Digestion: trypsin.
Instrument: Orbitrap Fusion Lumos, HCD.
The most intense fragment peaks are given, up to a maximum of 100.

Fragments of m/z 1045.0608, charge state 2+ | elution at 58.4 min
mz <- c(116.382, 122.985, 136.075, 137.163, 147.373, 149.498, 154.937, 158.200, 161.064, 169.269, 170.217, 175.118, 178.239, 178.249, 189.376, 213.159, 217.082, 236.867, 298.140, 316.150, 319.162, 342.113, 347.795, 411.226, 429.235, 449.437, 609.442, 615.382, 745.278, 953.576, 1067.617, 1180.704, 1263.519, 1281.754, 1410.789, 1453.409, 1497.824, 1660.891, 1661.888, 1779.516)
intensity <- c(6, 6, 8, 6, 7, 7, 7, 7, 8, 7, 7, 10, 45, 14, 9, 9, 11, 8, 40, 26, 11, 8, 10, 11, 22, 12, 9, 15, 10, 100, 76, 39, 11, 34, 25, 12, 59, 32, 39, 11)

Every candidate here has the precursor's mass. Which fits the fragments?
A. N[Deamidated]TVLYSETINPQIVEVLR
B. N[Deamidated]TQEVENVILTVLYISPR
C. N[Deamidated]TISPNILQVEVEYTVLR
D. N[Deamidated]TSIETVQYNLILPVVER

A
The counts of b and y ions that match are 12 for A, 2 for B, 2 for C and 2 for D.

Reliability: near certain
Ions assigned:
- 136.075: imm Y
- 175.118: y1
- 213.159: VL internal
- 217.082: b2
- 298.140: b3-18
- 316.150: b3
- 411.226: b4-18
- 429.235: b4
- 615.382: y5
- 953.576: y8
- 1067.617: y9
- 1180.704: y10
- 1281.754: y11
- 1410.789: y12
- 1497.824: y13
- 1660.891: y14
- 1661.888: y14 M+1